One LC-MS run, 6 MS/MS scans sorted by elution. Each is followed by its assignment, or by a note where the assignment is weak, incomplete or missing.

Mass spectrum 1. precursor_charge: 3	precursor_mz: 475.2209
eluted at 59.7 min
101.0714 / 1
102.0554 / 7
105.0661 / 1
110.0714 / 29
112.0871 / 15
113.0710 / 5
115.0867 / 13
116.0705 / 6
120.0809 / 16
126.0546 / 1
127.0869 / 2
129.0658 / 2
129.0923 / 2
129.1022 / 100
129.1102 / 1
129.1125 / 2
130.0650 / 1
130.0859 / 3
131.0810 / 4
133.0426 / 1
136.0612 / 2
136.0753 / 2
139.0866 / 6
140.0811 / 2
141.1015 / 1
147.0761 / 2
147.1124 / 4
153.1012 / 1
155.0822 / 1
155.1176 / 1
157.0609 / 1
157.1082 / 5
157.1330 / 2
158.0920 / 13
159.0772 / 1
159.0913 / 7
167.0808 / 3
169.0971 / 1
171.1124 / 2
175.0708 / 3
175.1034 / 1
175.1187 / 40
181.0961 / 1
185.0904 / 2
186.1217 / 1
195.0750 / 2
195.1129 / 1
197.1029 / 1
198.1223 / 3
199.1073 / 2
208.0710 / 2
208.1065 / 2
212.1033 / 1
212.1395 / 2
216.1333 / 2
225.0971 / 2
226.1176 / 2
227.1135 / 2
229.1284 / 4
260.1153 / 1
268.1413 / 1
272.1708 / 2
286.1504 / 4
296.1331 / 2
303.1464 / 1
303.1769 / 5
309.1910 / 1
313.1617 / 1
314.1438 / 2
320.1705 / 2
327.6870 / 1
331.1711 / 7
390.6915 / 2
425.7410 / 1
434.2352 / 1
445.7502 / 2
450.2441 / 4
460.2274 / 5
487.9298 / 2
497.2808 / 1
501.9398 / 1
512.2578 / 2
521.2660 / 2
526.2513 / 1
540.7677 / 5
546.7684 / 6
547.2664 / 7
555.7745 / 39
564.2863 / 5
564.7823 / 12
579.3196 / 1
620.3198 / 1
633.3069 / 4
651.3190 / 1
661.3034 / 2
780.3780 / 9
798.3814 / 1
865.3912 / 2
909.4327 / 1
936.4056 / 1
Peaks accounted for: [(175.12, "y1"), (303.18, "y3"), (450.24, "y4"), (564.29, "y6"), (651.32, "y7"), (798.38, "y8"), (521.27, "y10 2+"), (216.13, "b2"), (157.11, "y1-H2O"), (158.09, "y1-NH3"), (229.13, "y2-NH3"), (286.15, "y3-NH3"), (633.31, "y7-H2O"), (780.38, "y8-H2O"), (390.69, "y8-H2O 2+"), (555.77, "y11-H3PO4 2+"), (198.12, "b2-H2O"), (199.11, "b2-NH3"), (540.77, "b11-H3PO4 2+"), (112.09, "immonium R-NH3"), (120.08, "immonium F"), (129.11, "immonium R")]
Shortlist:
* SKS[Phospho]SRFSGGFGAR (45%)
* SKSSRFS[Phospho]GGFGAR (30%)
* SKSS[Phospho]RFSGGFGAR (20%)
Measured neutral mass: 1422.641 Da

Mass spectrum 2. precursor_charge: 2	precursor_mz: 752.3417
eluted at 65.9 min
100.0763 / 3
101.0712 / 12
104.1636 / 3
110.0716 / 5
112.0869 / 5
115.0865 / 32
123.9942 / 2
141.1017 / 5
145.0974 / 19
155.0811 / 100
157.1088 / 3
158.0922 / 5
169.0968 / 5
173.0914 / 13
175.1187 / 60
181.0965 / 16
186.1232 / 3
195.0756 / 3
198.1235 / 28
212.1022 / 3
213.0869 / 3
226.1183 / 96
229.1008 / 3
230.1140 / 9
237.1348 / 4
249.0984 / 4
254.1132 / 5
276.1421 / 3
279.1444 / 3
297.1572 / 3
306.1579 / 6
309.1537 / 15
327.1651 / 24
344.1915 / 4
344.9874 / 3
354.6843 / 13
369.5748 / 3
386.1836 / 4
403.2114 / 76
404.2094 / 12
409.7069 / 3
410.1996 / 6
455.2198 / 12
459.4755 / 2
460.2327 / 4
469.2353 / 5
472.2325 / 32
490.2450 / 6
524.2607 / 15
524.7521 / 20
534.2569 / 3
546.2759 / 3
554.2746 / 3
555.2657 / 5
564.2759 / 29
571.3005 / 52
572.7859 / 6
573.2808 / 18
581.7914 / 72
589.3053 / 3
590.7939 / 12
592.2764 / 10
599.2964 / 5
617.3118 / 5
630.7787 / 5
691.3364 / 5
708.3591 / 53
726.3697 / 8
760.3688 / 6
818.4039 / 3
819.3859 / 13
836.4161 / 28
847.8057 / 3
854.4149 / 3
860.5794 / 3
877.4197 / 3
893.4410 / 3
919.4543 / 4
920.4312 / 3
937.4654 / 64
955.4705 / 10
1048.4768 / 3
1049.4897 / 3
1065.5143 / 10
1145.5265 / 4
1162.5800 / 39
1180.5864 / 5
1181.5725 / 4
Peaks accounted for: [(175.12, "y1"), (306.16, "y2"), (403.21, "y3"), (630.78, "y10 2+"), (173.09, "b2"), (469.24, "b5"), (157.11, "y1-H2O"), (158.09, "y1-NH3"), (386.18, "y3-NH3"), (472.23, "y4-H3PO4"), (571.30, "y5-H3PO4"), (708.36, "y6-H3PO4"), (354.68, "y6-H3PO4 2+"), (836.42, "y7-H3PO4"), (937.47, "y8-H3PO4"), (1065.51, "y9-H3PO4"), (1162.58, "y10-H3PO4"), (581.79, "y10-H3PO4 2+"), (617.31, "y11-H3PO4 2+"), (155.08, "b2-H2O"), (226.12, "b3-H2O"), (145.10, "a2"), (141.10, "internal-AP-CO"), (169.10, "internal-AP"), (212.10, "internal-QT-H2O"), (229.10, "internal-PM"), (230.11, "internal-QT"), (237.13, "internal-HV"), (297.16, "internal-APQ"), (309.15, "internal-PQT-H2O"), (327.17, "internal-PQT"), (455.22, "internal-PQTQ"), (101.07, "immonium Q"), (110.07, "immonium H"), (112.09, "immonium R-NH3")]
Shortlist:
* ATAPQTQHVS[Phospho]PMR (99%)
Calculated mass: 1502.6701 Da; Precursor mass error: -0.8 ppm; Explained intensity: 70%; Cleavages seen: 6 of 12; Measured neutral mass: 1502.669 Da

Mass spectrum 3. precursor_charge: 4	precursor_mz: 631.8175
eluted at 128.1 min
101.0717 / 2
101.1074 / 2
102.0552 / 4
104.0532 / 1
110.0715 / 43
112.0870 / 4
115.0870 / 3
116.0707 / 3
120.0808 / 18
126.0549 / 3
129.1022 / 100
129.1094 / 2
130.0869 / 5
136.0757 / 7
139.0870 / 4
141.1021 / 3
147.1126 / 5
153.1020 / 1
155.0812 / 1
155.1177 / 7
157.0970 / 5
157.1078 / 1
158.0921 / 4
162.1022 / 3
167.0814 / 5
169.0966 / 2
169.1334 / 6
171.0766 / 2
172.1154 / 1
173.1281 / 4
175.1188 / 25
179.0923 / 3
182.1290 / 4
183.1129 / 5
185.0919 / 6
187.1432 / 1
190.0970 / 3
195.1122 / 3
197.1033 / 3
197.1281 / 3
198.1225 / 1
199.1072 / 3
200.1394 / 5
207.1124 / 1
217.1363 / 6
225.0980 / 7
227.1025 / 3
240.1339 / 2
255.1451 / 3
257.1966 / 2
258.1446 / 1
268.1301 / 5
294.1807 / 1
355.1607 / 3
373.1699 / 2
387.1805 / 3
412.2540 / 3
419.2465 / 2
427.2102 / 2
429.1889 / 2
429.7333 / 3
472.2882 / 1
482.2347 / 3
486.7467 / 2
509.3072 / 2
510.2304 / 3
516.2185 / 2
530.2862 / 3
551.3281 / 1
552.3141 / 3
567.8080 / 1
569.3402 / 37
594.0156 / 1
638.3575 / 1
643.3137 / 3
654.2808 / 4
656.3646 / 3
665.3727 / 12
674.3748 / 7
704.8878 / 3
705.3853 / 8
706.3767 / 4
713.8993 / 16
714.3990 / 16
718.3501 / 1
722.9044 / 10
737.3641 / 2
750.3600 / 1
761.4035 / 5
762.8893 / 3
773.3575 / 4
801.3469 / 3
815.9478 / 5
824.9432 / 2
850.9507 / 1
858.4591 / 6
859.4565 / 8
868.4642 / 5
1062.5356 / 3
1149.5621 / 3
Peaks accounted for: [(175.12, "y1"), (472.29, "y4"), (569.34, "y5"), (762.89, "y14 2+"), (200.14, "b2"), (427.21, "b9 2+"), (157.11, "y1-H2O"), (158.09, "y1-NH3"), (551.33, "y5-H2O"), (552.31, "y5-NH3"), (638.36, "y6-H3PO4"), (665.37, "y13-H3PO4 2+"), (713.90, "y14-H3PO4 2+"), (815.95, "y16-H3PO4 2+"), (859.46, "y17-H3PO4 2+"), (182.13, "b2-H2O"), (183.11, "b2-NH3"), (101.11, "a1"), (294.18, "internal-PPV"), (373.17, "internal-PSTS"), (429.19, "internal-HSGF"), (510.23, "internal-PSTSH"), (110.07, "immonium H"), (112.09, "immonium R-NH3"), (120.08, "immonium F"), (714.40, "y14-H3PO4 2+ 13C")]
Shortlist:
* KAPSTSHSGFPPVANGPRS[Phospho]PPSLR (85%)
Calculated mass: 2523.2384 Da; Precursor mass error: +1.0 ppm; Explained intensity: 40%; Cleavages seen: 6 of 23; Measured neutral mass: 2523.241 Da

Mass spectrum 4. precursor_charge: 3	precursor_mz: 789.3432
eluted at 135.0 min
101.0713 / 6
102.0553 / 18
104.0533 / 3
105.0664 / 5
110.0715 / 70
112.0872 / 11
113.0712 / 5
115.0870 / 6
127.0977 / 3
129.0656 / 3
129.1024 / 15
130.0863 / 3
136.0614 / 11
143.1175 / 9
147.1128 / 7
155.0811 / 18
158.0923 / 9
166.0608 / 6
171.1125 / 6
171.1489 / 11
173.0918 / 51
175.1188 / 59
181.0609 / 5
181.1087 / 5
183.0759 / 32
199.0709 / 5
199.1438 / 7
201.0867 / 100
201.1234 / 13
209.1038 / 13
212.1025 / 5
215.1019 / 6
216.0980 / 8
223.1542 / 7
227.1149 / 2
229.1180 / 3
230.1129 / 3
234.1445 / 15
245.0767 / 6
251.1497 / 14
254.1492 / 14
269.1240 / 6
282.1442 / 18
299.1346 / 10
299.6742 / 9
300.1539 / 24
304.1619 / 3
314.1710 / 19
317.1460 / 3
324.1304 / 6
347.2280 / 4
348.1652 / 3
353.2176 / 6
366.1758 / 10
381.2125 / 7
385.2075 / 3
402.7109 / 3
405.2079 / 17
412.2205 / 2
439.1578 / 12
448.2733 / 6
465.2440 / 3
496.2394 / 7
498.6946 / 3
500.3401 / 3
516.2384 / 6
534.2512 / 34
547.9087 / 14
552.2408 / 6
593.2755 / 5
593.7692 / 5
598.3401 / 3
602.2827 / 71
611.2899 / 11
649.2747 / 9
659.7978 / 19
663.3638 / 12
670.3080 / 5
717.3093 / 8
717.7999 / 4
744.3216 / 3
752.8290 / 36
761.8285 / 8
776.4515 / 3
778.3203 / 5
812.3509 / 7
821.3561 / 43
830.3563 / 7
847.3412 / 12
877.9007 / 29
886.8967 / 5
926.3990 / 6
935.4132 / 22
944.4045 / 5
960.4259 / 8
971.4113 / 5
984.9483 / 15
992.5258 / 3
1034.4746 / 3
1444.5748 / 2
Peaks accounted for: [(175.12, "y1"), (304.16, "y2"), (405.21, "y3"), (534.25, "y4"), (649.27, "y5"), (778.32, "y6"), (201.09, "b2"), (300.15, "b3"), (158.09, "y1-NH3"), (516.24, "y4-H2O"), (847.34, "y7-H3PO4"), (960.43, "y8-H3PO4"), (602.28, "y10-H3PO4 2+"), (659.80, "y11-H3PO4 2+"), (717.31, "y12-H3PO4 2+"), (752.83, "y13-H3PO4 2+"), (821.36, "y14-H3PO4 2+"), (877.90, "y15-H3PO4 2+"), (935.41, "y16-H3PO4 2+"), (984.95, "y17-H3PO4 2+"), (1034.47, "y18-H3PO4 2+"), (183.08, "b2-H2O"), (282.14, "b3-H2O"), (381.21, "b4-H2O"), (496.24, "b5-H2O"), (102.06, "a1"), (173.09, "a2"), (143.12, "internal-AV-CO"), (171.11, "internal-AV"), (171.15, "internal-VV-CO"), (181.11, "internal-HA-CO"), (199.14, "internal-VV"), (201.12, "internal-DL-CO"), (209.10, "internal-HA"), (215.10, "internal-VD"), (223.15, "internal-LH-CO"), (229.12, "internal-DL"), (245.08, "internal-ED"), (251.15, "internal-LH"), (314.17, "internal-VVD"), (324.13, "internal-HAD"), (366.18, "internal-DLH"), (385.21, "internal-AVVD"), (439.16, "internal-HADD"), (465.24, "internal-VDLH"), (110.07, "immonium H"), (112.09, "immonium R-NH3")]
Shortlist:
* EAVVDLHADDSRIS[Phospho]EDETER (90%)
* EAVVDLHADDS[Phospho]RISEDETER (10%)
Calculated mass: 2365.0071 Da; Precursor mass error: +0.3 ppm; Explained intensity: 73%; Cleavages seen: 8 of 19; Measured neutral mass: 2365.008 Da

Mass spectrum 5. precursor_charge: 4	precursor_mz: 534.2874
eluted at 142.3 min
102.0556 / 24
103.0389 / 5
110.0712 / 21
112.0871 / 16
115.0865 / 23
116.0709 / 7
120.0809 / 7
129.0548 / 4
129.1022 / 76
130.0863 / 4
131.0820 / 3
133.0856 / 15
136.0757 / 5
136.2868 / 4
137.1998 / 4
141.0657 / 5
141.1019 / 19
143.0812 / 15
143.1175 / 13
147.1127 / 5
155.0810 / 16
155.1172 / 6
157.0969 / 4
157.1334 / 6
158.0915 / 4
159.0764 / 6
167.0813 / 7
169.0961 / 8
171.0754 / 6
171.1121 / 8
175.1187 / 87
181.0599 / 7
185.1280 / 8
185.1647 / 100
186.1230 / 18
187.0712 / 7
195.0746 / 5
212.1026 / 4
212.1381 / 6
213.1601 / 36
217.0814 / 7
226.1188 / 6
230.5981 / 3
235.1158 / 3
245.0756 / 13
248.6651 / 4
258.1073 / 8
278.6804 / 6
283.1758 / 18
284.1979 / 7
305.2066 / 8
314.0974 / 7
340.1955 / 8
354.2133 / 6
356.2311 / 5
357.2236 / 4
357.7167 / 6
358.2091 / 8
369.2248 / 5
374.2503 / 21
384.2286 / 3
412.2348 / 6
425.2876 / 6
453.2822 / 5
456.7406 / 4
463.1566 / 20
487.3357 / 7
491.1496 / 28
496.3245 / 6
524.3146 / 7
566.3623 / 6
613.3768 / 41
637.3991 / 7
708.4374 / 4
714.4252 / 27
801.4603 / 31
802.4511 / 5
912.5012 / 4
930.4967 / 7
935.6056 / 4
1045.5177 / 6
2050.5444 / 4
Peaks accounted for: [(175.12, "y1"), (374.25, "y3"), (487.34, "y4"), (213.16, "b2"), (284.20, "b3"), (566.36, "b6"), (425.29, "b9 2+"), (496.32, "b11 2+"), (158.09, "y1-NH3"), (357.22, "y3-NH3"), (278.68, "y5-H3PO4 2+"), (613.38, "y6-H3PO4"), (714.43, "y7-H3PO4"), (357.72, "y7-H3PO4 2+"), (801.46, "y8-H3PO4"), (930.50, "y9-H3PO4"), (1045.52, "y10-H3PO4"), (912.50, "y19-H3PO4 2+"), (185.16, "a2"), (115.09, "internal-AA-CO"), (131.08, "internal-TG-CO"), (141.07, "internal-TG-H2O"), (141.10, "internal-AP-CO"), (143.08, "internal-AA"), (143.12, "internal-VA-CO"), (155.08, "internal-PG"), (157.13, "internal-LA-CO"), (159.08, "internal-TG"), (169.10, "internal-AP"), (171.11, "internal-VA"), (185.13, "internal-LA"), (186.12, "internal-GK"), (187.07, "internal-AD"), (217.08, "internal-ES"), (226.12, "internal-APG"), (245.08, "internal-DE"), (258.11, "internal-AAD"), (283.18, "internal-PGK"), (340.20, "internal-PGKG"), (354.21, "internal-APGK"), (356.23, "internal-GKGI"), (453.28, "internal-PGKGI"), (102.06, "immonium E"), (112.09, "immonium R-NH3")]
Shortlist:
* IVAPGKGILAADESTGS[Phospho]IAKR (98%)
Calculated mass: 2133.1195 Da; Precursor mass error: +0.5 ppm; Explained intensity: 67%; Cleavages seen: 8 of 20; Measured neutral mass: 2133.120 Da

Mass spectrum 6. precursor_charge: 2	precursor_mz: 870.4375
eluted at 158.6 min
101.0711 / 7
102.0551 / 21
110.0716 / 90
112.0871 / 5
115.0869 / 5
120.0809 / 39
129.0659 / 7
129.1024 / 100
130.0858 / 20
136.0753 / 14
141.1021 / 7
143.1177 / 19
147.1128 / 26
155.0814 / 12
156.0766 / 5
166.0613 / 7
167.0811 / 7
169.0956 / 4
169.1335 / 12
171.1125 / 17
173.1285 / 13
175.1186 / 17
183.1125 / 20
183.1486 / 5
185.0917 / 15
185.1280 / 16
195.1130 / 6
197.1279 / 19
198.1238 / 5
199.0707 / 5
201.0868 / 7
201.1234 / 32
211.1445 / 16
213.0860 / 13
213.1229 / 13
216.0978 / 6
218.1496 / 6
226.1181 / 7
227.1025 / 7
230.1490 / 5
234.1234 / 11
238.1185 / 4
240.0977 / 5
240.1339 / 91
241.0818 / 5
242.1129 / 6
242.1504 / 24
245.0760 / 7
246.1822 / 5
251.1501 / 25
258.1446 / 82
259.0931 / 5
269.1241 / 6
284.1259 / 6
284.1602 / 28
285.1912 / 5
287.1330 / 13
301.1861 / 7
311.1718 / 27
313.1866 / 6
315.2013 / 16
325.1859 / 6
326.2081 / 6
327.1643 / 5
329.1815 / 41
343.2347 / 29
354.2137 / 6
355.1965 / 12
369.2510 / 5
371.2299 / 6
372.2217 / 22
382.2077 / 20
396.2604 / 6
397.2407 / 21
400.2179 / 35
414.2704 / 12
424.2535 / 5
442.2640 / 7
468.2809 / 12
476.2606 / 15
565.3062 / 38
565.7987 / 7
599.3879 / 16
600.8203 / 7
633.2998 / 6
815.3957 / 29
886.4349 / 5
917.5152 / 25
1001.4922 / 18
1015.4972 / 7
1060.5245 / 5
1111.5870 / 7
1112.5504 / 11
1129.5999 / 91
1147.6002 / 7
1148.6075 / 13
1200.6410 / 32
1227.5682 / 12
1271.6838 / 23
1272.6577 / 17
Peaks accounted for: [(147.11, "y1"), (218.15, "y2"), (315.20, "y3"), (1015.50, "y8"), (1227.57, "y10"), (201.12, "b2"), (258.14, "b3"), (371.23, "b4"), (442.26, "b5"), (129.10, "y1-H2O"), (130.09, "y1-NH3"), (917.52, "y8-H3PO4"), (1129.60, "y10-H3PO4"), (565.31, "y10-H3PO4 2+"), (1200.64, "y11-H3PO4"), (600.82, "y11-H3PO4 2+"), (1271.68, "y12-H3PO4"), (183.11, "b2-H2O"), (240.13, "b3-H2O"), (424.25, "b5-H2O"), (173.13, "a2"), (230.15, "a3"), (343.23, "a4"), (414.27, "a5"), (242.15, "internal-GLA"), (284.13, "internal-APD"), (313.19, "internal-GLAA"), (329.18, "internal-SGLA"), (633.30, "internal-PDYTR"), (112.09, "immonium R-NH3"), (136.08, "immonium Y")]
Shortlist:
* LSGLAAPDYTRLS[Phospho]PAK (65%)
* LSGLAAPDYT[Phospho]RLSPAK (35%)
Measured neutral mass: 1738.860 Da

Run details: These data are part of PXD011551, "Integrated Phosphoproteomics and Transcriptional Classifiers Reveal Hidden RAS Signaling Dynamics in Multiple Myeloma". In terms of species, the sample is from Homo sapiens. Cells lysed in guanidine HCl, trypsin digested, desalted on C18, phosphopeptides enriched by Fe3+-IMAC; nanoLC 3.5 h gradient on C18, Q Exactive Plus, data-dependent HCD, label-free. Sample conditions: health: multiple myeloma; strain: MM.1S; extract: phosphopeptide enrichment (Fe3+-IMAC). The digesting enzyme was trypsin. Acquisition: HCD on Q Exactive Plus.